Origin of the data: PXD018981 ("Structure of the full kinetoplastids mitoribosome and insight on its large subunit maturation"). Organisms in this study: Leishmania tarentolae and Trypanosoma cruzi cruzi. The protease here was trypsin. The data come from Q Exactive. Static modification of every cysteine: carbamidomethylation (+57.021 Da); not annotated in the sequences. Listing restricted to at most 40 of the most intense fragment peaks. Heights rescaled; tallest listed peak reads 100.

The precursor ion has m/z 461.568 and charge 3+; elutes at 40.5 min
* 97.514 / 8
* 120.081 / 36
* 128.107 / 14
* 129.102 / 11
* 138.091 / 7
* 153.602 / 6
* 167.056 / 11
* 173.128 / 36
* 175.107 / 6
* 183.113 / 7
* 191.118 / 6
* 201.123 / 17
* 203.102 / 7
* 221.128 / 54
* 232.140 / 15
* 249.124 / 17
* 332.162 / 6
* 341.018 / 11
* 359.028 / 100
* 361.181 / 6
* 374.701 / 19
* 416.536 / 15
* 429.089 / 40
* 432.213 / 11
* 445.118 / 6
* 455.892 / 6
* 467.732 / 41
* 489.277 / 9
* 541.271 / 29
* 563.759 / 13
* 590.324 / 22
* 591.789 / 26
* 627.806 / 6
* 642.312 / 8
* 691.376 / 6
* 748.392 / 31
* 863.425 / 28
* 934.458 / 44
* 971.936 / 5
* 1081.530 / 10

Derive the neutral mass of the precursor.
The neutral mass is 1381.682 Da, from (m/z − 1.00728) × 3.

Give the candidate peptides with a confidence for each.
VTTFADGTTKEGR (secure)

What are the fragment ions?
120.081 imm(F), 173.128 a2, 175.107 int(TT-CO), 183.113 b2-H2O, 201.123 b2, 203.102 int(TT), 221.128 int(TF-CO), 232.140 y2, 249.124 int(TF), 361.181 y3, 374.701 y7++, 432.213 y8++, 455.892 precursor-NH3+++, 467.732 y9++, 489.277 y4, 541.271 y10++, 590.324 y5, 591.789 y11++, 642.312 y12++, 691.376 y6, 748.392 y7, 863.425 y8, 934.458 y9, 1081.530 y10

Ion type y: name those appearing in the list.
y2, y3, y4, y5, y6, y7, y8, y9, y10, y11 and y12.

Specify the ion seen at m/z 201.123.
The ion observed at m/z 201.123 is b2. It represents the first 2 residues (VT), charge 1+.